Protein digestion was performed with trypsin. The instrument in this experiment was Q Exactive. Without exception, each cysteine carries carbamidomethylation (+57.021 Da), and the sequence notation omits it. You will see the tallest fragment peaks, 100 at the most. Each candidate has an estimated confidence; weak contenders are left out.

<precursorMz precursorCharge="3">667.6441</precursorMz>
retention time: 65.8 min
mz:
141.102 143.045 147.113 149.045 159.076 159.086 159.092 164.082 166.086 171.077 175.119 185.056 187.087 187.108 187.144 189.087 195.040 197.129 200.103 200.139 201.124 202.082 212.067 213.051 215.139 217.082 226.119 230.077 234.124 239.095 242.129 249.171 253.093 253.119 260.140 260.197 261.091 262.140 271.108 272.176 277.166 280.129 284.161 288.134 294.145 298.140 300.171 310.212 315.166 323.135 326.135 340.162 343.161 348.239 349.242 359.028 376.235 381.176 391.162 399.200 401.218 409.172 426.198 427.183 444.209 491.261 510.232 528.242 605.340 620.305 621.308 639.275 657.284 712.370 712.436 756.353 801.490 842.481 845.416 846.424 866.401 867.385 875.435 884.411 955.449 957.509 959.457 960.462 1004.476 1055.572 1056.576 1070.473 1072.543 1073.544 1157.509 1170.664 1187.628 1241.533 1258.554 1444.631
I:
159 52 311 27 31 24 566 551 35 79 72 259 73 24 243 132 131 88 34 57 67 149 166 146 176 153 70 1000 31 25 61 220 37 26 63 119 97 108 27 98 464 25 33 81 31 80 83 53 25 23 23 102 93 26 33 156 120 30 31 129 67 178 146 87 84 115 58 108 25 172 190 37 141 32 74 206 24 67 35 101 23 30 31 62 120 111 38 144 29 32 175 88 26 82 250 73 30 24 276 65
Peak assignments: no assignments
Candidates: none found
Measured neutral mass: 1999.910 Da